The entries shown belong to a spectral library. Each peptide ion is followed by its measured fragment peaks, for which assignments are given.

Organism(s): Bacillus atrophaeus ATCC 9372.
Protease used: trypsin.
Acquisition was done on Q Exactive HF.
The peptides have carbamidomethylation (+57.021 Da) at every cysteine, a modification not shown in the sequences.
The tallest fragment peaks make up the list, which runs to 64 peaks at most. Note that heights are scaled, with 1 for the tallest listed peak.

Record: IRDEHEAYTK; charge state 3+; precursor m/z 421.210
(110.071, 0.20) "immonium H"
(129.102, 0.90) "y_1-18"
(130.085, 0.30) "y_1-17"
(136.076, 0.37) "immonium Y"
(147.112, 0.22) "y_1"
(149.023, 0.48)
(157.014, 0.26)
(158.545, 0.14)
(165.726, 0.15)
(171.138, 0.20)
(290.657, 0.18)
(294.342, 0.16)
(306.159, 0.23) "y_5^2+"
(307.009, 1.00)
(308.891, 0.16)
(312.166, 0.57)
(326.162, 0.21) "b_5^2+"
(326.961, 0.22)
(345.069, 0.16)
(385.217, 0.14) "b_3"
(390.685, 0.42) "b_6^2+"
(426.202, 0.42) "b_7^2+"
(586.785, 0.15)
(699.762, 0.15)
(765.484, 0.19)
(1279.802, 0.16)
Conf.: 99%

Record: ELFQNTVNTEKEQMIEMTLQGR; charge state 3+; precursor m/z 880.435
(185.127, 0.26)
(197.126, 0.11)
(201.123, 0.14) "int(TV)"
(215.139, 0.54) "a_2"
(216.098, 0.09) "int(NT)"
(219.148, 0.30)
(225.123, 0.10) "b_2-18"
(227.176, 0.17)
(232.139, 0.15) "y_2"
(243.108, 0.12) "int(QN)"
(243.132, 0.50) "b_2"
(247.143, 0.14)
(253.190, 0.11)
(276.133, 0.31) "int(FQ)"
(298.211, 0.55)
(303.423, 0.12)
(327.131, 0.10)
(360.199, 0.17) "y_3"
(473.282, 0.16) "y_4"
(574.327, 0.34) "y_5"
(697.345, 0.11)
(705.367, 0.48) "y_6"
(708.831, 0.10) "b_12-17^2+"
(732.376, 0.13) "y_12^2+"
(733.428, 0.16)
(759.372, 0.13)
(772.368, 0.16) "b_13-18^2+"
(796.883, 0.09) "y_13^2+"
(817.378, 0.13) "y_7-17"
(829.383, 0.14)
(834.411, 1.00) "y_7"
(836.410, 0.16)
(862.459, 0.15)
(895.918, 0.11) "y_15-17^2+"
(904.431, 0.26) "y_15^2+"
(911.434, 0.11)
(947.496, 0.71) "y_8"
(954.475, 0.21)
(976.502, 0.50)
(1004.490, 0.25) "y_17^2+"
(1017.517, 0.16)
(1044.472, 0.16)
(1053.009, 0.24) "y_18-17^2+"
(1053.487, 0.17)
(1054.518, 0.12)
(1061.518, 0.41) "y_18^2+"
(1068.855, 0.13)
(1075.557, 0.24)
(1078.526, 0.38) "y_9"
(1117.036, 0.26) "y_19-17^2+"
(1117.523, 0.24)
(1125.555, 0.15) "y_19^2+"
(1126.025, 0.12)
(1190.593, 0.49)
(1199.066, 0.16) "y_20^2+"
(1206.585, 0.27) "y_10"
(1213.673, 0.16)
(1261.632, 0.50)
(1262.619, 0.30)
(1335.629, 0.29) "y_11"
(1362.688, 0.68)
(1363.672, 0.57)
(1461.734, 0.30)
(1463.719, 0.18) "y_12"
Conf.: 99%

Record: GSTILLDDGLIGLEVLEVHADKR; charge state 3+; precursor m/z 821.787
(169.133, 0.09)
(175.118, 0.24) "y_1"
(187.144, 0.15) "int(TI-28)"
(199.180, 0.15) "int(IL-28)"
(210.087, 0.31)
(215.139, 0.12) "int(TI)"
(227.175, 0.17) "int(IL)"
(228.097, 0.67) "b_3-18"
(246.108, 0.22) "b_3"
(284.195, 0.13) "int(GLI)"
(286.139, 0.16) "int(DGL)"
(288.081, 0.16) "int(DDG)"
(295.176, 0.16)
(296.159, 0.07)
(303.213, 0.82) "y_2"
(310.210, 0.07)
(313.186, 0.24)
(323.170, 0.12)
(331.196, 0.17) "a_4"
(341.181, 0.53) "b_4-18"
(359.191, 0.39) "b_4"
(373.171, 0.10)
(399.219, 0.11)
(401.166, 0.30) "int(LDDG)"
(409.244, 0.10)
(426.271, 0.09)
(427.257, 0.09)
(436.253, 0.15)
(444.280, 0.20) "a_5"
(454.265, 0.24) "b_5-18"
(472.277, 0.13) "b_5"
(486.257, 0.09)
(489.275, 0.14) "y_4"
(496.237, 0.07)
(514.249, 0.23)
(549.335, 0.07)
(566.306, 0.08)
(571.271, 0.07)
(599.333, 0.11)
(626.334, 0.37) "y_5"
(637.340, 0.07)
(683.377, 0.25) "y_12^2+"
(684.368, 0.12)
(725.403, 0.27) "y_6"
(739.920, 0.33) "y_13^2+"
(796.457, 0.07) "y_14^2+"
(797.438, 0.08)
(824.971, 0.30) "y_15^2+"
(854.446, 0.31) "y_7"
(882.486, 0.29) "y_16^2+"
(931.475, 0.07)
(939.998, 0.62) "y_17^2+"
(967.531, 0.40) "y_8"
(996.540, 0.62) "y_18^2+"
(1053.081, 0.46) "y_19^2+"
(1063.532, 0.08)
(1066.596, 0.35) "y_9"
(1195.642, 0.43) "y_10"
(1197.627, 0.07)
(1308.728, 0.15) "y_11"
(1365.746, 1.00) "y_12"
(1478.832, 0.30) "y_13"
(1576.761, 0.07)
(1689.836, 0.07)
Conf.: 99%

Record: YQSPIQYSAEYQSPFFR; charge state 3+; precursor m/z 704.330
(175.118, 0.35) "y_1"
(181.097, 0.27)
(187.143, 0.89)
(191.117, 0.17)
(201.087, 0.10) "int(AE)"
(215.138, 0.35)
(233.091, 0.10)
(247.105, 0.10)
(275.102, 0.18) "b_2-17"
(288.118, 0.12) "int(SAE)"
(292.128, 0.61) "b_2"
(298.175, 0.13) "int(SPI)"
(339.203, 0.26) "int(PIQ)"
(359.178, 0.10)
(379.158, 0.18) "b_3"
(402.245, 0.32)
(426.235, 0.16) "int(QSPI)"
(501.314, 0.32)
(502.325, 0.25)
(543.275, 0.16)
(543.770, 0.16)
(549.283, 0.10) "y_4-17"
(566.306, 0.66) "y_4"
(571.286, 0.12) "b_5-18"
(572.289, 0.13)
(589.297, 0.22) "b_5"
(614.395, 0.33)
(615.400, 0.38)
(653.339, 1.00) "y_5"
(662.347, 0.17)
(674.346, 0.32)
(679.376, 0.13)
(699.347, 0.10) "b_6-18"
(700.332, 0.11) "b_6-17"
(717.352, 0.25) "b_6"
(742.457, 0.22)
(743.462, 0.27)
(764.379, 0.19)
(773.413, 0.18)
(775.432, 0.18)
(781.397, 0.63) "y_6"
(874.453, 0.09)
(880.417, 0.10) "b_7"
(904.481, 0.15)
(905.514, 0.36)
(906.522, 0.60)
(944.461, 0.63) "y_7"
(946.448, 0.17)
(1003.497, 0.10)
(1005.524, 0.23)
(1006.565, 0.16)
(1073.502, 0.38) "y_8"
(1085.522, 0.10)
(1086.540, 0.12)
(1092.548, 0.22)
(1104.549, 0.14)
(1144.536, 0.28) "y_9"
(1167.526, 0.10) "b_10"
(1168.539, 0.13) "b_10 M+1"
(1193.602, 0.60)
(1203.605, 0.11)
(1231.568, 0.22) "y_10"
(1239.568, 0.13)
(1394.638, 0.12) "y_11"
Conf.: 90%